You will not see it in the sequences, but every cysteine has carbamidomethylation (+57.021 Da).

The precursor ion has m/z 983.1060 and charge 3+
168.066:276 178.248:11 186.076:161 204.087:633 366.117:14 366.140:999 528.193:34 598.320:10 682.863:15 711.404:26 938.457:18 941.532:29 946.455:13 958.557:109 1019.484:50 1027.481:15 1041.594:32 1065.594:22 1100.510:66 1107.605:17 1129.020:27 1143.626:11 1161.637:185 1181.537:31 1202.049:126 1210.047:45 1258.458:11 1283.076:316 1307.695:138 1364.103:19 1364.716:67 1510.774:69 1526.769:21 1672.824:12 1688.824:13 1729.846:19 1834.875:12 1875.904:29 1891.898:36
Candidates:
* TPLTANITK plus an N-glycan near 1988 Da; its composition is open, taking the precursor as the M+1 isotope peak (probable, 90%)
Observed mass: 2946.296 Da
Fragment matches: b6+ (598.320), b7+ (711.404), HexNAc-2H2O (168.066), HexNAc-H2O (186.076), HexNAc (204.087), HexHexNAc (366.140), Hex2HexNAc (528.193), Y2++ (682.863), Y0+ (958.557), Y1+ (1161.637), Y2+ (1364.716), Y3+ (1526.769), Y4+ (1688.824)

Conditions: The origin of the sample is Homo sapiens. The proteins were cleaved with trypsin. Acquisition: HCD on Orbitrap Fusion Lumos.